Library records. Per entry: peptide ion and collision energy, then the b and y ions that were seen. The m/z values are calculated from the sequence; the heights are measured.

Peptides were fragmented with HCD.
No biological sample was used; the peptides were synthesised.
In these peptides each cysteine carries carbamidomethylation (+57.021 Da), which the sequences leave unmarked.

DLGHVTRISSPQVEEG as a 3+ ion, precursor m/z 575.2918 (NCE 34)
```
| 205.0819 | 8 | (y2);
| 212.1030 | 1 | (b4(2+));
| 229.1183 | 20 | (b2);
| 286.1397 | 3 | (b3);
| 312.1610 | 2 | (b6(2+));
| 334.1245 | 2 | (y3);
| 390.2116 | 4 | (b7(2+));
| 423.1987 | 14 | (b4);
| 490.2696 | 7 | (b9(2+));
| 522.2671 | 9 | (b5);
| 533.7856 | 27 | (b10(2+));
| 582.3120 | 10 | (b11(2+));
| 623.3148 | 2 | (b6);
| 646.3413 | 100 | (b12(2+));
| 695.8755 | 16 | (b13(2+));
| 760.3968 | 11 | (b14(2+));
| 779.4158 | 3 | (b7);
| 892.4999 | 3 | (b8);
| 979.5320 | 6 | (b9);
| 1066.5640 | 14 | (b10);
| 1291.6753 | 6 | (b12)
```

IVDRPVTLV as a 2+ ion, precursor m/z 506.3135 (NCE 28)
```
| 118.0863 | 31 | (y1);
| 213.1598 | 20 | (b2);
| 231.1703 | 30 | (y2);
| 242.6475 | 1 | (b4(2+));
| 291.1739 | 1 | (b5(2+));
| 328.1867 | 1 | (b3);
| 332.2180 | 3 | (y3);
| 340.7081 | 4 | (b6(2+));
| 391.2320 | 18 | (b7(2+));
| 400.2372 | 1 | (y7(2+));
| 447.7740 | 8 | (b8(2+));
| 484.2878 | 8 | (b4);
| 528.3392 | 2 | (y5);
| 581.3406 | 1 | (b5);
| 680.4090 | 25 | (b6);
| 684.4403 | 5 | (y6);
| 781.4567 | 100 | (b7);
| 799.4672 | 66 | (y7);
| 894.5407 | 49 | (b8);
| 898.5356 | 23 | (y8)
```

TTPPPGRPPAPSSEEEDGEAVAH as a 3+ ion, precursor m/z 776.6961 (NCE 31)
```
| 156.0768 | 93 | (y1);
| 203.1026 | 13 | (b2);
| 227.1139 | 57 | (y2);
| 326.1823 | 12 | (y3);
| 349.6588 | 2 | (y7(2+));
| 397.2194 | 11 | (y4);
| 583.2834 | 16 | (y6);
| 678.7811 | 6 | (y13(2+));
| 698.3104 | 6 | (y7);
| 811.3525 | 3 | (y16(2+));
| 827.3530 | 5 | (y8);
| 889.4030 | 5 | (y17(2+));
| 901.9132 | 17 | (b18(2+));
| 917.9138 | 10 | (y18(2+));
| 956.3956 | 4 | (y9);
| 966.4345 | 100 | (b19(2+));
| 966.4401 | 100 | (y19(2+));
| 1014.9665 | 57 | (y20(2+));
| 1063.4929 | 23 | (y21(2+));
| 1085.4382 | 3 | (y10);
| 1777.7987 | 6 | (y17);
| 1802.8191 | 3 | (b18)
```

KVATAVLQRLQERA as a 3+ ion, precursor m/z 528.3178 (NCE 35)
```
| 228.1707 | 3 | (b2);
| 246.1561 | 3 | (y2);
| 299.2078 | 1 | (b3);
| 375.1987 | 1 | (y3);
| 386.7249 | 1 | (y6(2+));
| 400.2554 | 1 | (b4);
| 450.7541 | 1 | (y7(2+));
| 471.2926 | 1 | (b5);
| 484.3060 | 1 | (b9(2+));
| 503.2572 | 1 | (y4);
| 507.2962 | 2 | (y8(2+));
| 556.8304 | 5 | (y9(2+));
| 570.3610 | 1 | (b6);
| 592.3489 | 8 | (y10(2+));
| 616.3413 | 2 | (y5);
| 642.8727 | 31 | (y11(2+));
| 669.3986 | 4 | (b12(2+));
| 678.3913 | 100 | (y12(2+));
| 727.9255 | 48 | (y13(2+))
```

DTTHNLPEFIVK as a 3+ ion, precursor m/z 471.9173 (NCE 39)
```
| 147.1128 | 96 | (y1);
| 217.0819 | 12 | (b2);
| 246.1812 | 84 | (y2);
| 253.6705 | 1 | (y4(2+));
| 285.1194 | 2 | (b5(2+));
| 359.2653 | 25 | (y3);
| 366.7182 | 15 | (y6(2+));
| 455.1885 | 47 | (b4);
| 506.3337 | 41 | (y4);
| 569.2314 | 100 | (b5);
| 635.3763 | 22 | (y5);
| 682.3155 | 32 | (b6);
| 732.4291 | 47 | (y6);
| 845.5131 | 2 | (y7);
| 908.4108 | 2 | (b8);
| 959.5560 | 5 | (y8)
```

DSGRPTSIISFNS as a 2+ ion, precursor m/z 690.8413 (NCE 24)
```
| 106.0499 | 5 | (y1);
| 203.0663 | 21 | (b2);
| 220.0928 | 54 | (y2);
| 367.1612 | 16 | (y3);
| 407.7063 | 6 | (b8(2+));
| 416.1888 | 9 | (b4);
| 454.1932 | 23 | (y4);
| 464.2484 | 11 | (b9(2+));
| 507.7644 | 20 | (b10(2+));
| 567.2773 | 11 | (y5);
| 581.2986 | 9 | (b11(2+));
| 614.2892 | 6 | (b6);
| 638.3200 | 22 | (b12(2+));
| 701.3213 | 6 | (b7);
| 814.4053 | 38 | (b8);
| 927.4894 | 100 | (b9);
| 965.4938 | 3 | (y9);
| 1014.5214 | 46 | (b10);
| 1161.5898 | 46 | (b11)
```

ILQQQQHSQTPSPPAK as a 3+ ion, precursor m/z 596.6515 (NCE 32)
```
| 147.1128 | 10 | (y1);
| 218.1499 | 2 | (y2);
| 227.1754 | 29 | (b2);
| 298.6738 | 7 | (y6(2+));
| 315.2027 | 20 | (y3);
| 355.2340 | 10 | (b3);
| 412.2554 | 100 | (y4);
| 499.2875 | 12 | (y5);
| 525.2723 | 11 | (y10(2+));
| 589.3016 | 6 | (y11(2+));
| 596.3402 | 57 | (y6);
| 596.8071 | 2 | (b10(2+));
| 645.3335 | 3 | (b11(2+));
| 653.3309 | 12 | (y12(2+));
| 697.3879 | 22 | (y7);
| 717.3602 | 30 | (y13(2+));
| 781.3895 | 47 | (y14(2+));
| 825.4465 | 8 | (y8);
| 837.9315 | 57 | (y15(2+));
| 912.4785 | 27 | (y9);
| 1049.5375 | 26 | (y10);
| 1177.5961 | 8 | (y11);
| 1305.6545 | 3 | (y12);
| 1433.7131 | 2 | (y13)
```

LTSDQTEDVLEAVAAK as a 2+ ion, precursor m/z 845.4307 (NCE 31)
```
| 147.1128 | 79 | (y1);
| 215.1390 | 98 | (b2);
| 218.1499 | 43 | (y2);
| 289.1870 | 100 | (y3);
| 388.2554 | 40 | (y4);
| 459.2926 | 40 | (y5);
| 588.3351 | 56 | (y6);
| 701.4192 | 75 | (y7);
| 800.4876 | 29 | (y8);
| 915.5146 | 69 | (y9);
| 1044.5571 | 86 | (y10);
| 1145.6049 | 93 | (y11);
| 1388.6903 | 27 | (y13);
| 1475.7224 | 60 | (y14)
```

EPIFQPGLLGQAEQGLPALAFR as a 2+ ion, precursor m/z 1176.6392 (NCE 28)
```
| 175.1190 | 22 | (y1);
| 227.1026 | 8 | (b2);
| 322.1874 | 11 | (y2);
| 393.2245 | 20 | (y3);
| 487.2551 | 15 | (b4);
| 615.3137 | 50 | (b5);
| 674.3984 | 98 | (y6);
| 844.5040 | 22 | (y8);
| 869.4860 | 100 | (y17(2+));
| 972.5625 | 22 | (y9);
| 995.5560 | 12 | (b9);
| 1101.6051 | 16 | (y10);
| 1172.6422 | 22 | (y11);
| 1300.7008 | 14 | (y12);
| 1357.7223 | 78 | (y13);
| 1470.8064 | 34 | (y14);
| 1640.9119 | 13 | (y16);
| 1737.9646 | 90 | (y17)
```

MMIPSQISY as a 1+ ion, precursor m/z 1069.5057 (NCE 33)
```
| 182.0812 | 2 | (y1);
| 263.0883 | 67 | (b2);
| 269.1132 | 21 | (y2);
| 376.1723 | 20 | (b3);
| 382.1973 | 4 | (y3);
| 473.2251 | 4 | (b4);
| 510.2558 | 7 | (y4);
| 560.2571 | 3 | (b5);
| 597.2878 | 5 | (y5);
| 688.3157 | 29 | (b6);
| 694.3406 | 100 | (y6);
| 801.3997 | 10 | (b7);
| 807.4247 | 13 | (y7)
```